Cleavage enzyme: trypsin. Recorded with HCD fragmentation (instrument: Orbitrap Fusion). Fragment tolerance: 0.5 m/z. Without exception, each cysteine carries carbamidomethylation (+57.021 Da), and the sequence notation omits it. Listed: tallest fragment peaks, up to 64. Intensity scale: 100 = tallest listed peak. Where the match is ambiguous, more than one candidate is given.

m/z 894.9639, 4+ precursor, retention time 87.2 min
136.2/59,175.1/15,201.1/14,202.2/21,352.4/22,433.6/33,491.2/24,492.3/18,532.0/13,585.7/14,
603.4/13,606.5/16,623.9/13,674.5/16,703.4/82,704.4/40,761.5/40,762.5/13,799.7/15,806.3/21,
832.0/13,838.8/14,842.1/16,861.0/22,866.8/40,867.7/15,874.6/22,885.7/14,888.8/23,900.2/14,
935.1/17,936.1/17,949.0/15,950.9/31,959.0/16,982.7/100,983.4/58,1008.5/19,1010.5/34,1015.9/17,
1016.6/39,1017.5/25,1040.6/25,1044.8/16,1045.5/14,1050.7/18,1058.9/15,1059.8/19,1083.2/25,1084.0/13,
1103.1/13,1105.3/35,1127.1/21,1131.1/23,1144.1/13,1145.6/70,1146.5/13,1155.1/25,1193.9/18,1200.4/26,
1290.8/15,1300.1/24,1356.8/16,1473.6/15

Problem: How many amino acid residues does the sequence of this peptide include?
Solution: The peptide has 35 residues.

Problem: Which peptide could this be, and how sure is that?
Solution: LSSNETPLGPSPHAIEALRAEAATLALYPDGSATR (99%)

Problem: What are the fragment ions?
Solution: {"175.1": "y1+", "491.2": "y5+", "606.5": "y6+", "703.4": "y7+", "352.4": "y7++", "433.6": "y8++", "1050.7": "y10+", "1131.1": "y22++", "982.7": "y29+++", "1016.6": "y30+++", "201.1": "b2+", "1300.1": "b26++", "866.8": "b26+++", "959.0": "b28+++", "1145.6": "y11-H2O+", "1473.6": "y29++ or a15+", "136.2": "imm. Y", "704.4": "y7+ M+1", "1146.5": "y11-H2O+ M+1"}

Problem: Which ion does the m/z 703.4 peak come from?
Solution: The peak at m/z 703.4 is assigned to y7+, which represents the last 7 residues (PDGSATR), charge 1+.

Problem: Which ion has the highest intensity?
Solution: m/z 982.7 corresponds to y29+++, i.e. the last 29 residues (PLGPSPHAIEALRAEAATLALYPDGSATR), charge 3+.

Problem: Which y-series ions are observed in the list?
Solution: y1, y5, y6, y7, y8, y10, y22, y29 and y30.

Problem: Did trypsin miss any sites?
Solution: After R19; 1 in total.